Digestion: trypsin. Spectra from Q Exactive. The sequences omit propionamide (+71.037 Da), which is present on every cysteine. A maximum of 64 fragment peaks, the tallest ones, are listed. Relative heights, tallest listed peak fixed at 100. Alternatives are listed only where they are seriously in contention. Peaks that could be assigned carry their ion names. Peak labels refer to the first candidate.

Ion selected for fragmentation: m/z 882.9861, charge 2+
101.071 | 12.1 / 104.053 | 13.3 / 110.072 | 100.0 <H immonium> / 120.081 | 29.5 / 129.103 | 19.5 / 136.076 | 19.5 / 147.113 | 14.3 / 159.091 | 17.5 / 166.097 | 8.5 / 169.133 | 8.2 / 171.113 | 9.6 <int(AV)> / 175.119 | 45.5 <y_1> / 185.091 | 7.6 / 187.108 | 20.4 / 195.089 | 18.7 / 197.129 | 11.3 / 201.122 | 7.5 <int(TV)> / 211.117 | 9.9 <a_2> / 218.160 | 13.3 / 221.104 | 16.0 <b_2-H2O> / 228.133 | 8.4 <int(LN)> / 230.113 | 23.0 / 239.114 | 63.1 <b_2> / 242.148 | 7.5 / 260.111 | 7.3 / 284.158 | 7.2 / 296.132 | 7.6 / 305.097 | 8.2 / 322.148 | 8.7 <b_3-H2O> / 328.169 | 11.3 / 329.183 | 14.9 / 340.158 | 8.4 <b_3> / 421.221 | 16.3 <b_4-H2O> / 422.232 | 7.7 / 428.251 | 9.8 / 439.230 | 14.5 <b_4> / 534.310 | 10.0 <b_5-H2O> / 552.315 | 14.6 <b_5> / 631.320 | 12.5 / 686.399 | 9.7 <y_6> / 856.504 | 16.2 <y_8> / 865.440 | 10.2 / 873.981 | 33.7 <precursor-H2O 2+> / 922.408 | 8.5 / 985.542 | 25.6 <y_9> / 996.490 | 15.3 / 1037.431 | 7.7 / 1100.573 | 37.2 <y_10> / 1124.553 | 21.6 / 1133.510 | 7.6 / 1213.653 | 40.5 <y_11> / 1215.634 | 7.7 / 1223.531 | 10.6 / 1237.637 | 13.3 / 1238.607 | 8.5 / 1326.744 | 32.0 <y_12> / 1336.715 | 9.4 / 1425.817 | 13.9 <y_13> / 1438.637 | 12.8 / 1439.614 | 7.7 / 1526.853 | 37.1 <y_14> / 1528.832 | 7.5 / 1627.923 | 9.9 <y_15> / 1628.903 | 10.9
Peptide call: HTTVLLDEAVNGLNIR
Reliability: confident
Next best: none
Mods: none | Chemical formula: C76H129N23O25 | Theoretical neutral mass: 1763.9530 Da | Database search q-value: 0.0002